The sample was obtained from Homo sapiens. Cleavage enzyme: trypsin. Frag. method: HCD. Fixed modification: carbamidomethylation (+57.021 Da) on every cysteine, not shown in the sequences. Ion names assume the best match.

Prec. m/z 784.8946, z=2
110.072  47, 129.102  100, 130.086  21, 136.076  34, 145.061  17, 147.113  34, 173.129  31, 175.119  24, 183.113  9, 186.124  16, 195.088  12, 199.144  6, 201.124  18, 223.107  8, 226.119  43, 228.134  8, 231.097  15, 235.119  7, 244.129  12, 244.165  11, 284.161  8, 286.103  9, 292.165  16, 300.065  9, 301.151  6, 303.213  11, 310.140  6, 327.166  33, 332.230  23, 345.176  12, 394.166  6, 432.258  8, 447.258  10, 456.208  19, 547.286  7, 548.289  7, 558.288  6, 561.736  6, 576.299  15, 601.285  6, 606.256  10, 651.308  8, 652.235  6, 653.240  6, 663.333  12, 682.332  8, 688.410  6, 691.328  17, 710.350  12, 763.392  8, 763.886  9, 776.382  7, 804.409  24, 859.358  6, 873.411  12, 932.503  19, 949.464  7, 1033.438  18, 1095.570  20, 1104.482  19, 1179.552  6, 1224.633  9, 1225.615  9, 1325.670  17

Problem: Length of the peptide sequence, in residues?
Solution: The peptide has 13 residues.

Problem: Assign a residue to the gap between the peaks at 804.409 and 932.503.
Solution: The gap is 128.094, which matches lysine (K), residue mass 128.095.

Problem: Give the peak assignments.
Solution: 129.102 [y1-H2O], 130.086 [y1-NH3], 136.076 [Imm-Y], 145.061 [b1], 147.113 [y1], 173.129 [VT-CO internal], 183.113 [VT-H2O internal], 186.124 [GK internal], 201.124 [VT internal], 226.119 [b2-H2O], 231.097 [TE internal], 244.129 [b2], 292.165 [YK internal], 301.151 [DGK internal], 327.166 [b3-H2O], 332.230 [y3], 345.176 [b3], 447.258 [y4], 456.208 [b4-H2O], 548.289 [y9 2+], 558.288 [y5-H2O], 576.299 [y5], 663.333 [y11 2+], 691.328 [y6], 776.382 [prec-NH3 2+], 804.409 [y7], 932.503 [y8], 1095.570 [y9], 1325.670 [y11]

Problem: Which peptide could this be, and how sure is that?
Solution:
#1 (carb)-TVTEYKIDEDGKK [secure, 99%]

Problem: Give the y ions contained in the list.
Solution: y1, y3, y4, y5, y6, y7, y8, y9 and y11.

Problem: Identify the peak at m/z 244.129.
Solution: The ion b2 accounts for m/z 244.129: the first 2 residues (TV), charge 1+.

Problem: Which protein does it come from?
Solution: Eukaryotic translation initiation factor 3 subunit G (EIF3G, O75821), residues 66 to 78.

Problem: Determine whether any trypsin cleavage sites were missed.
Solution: 2, namely after K6 and K12.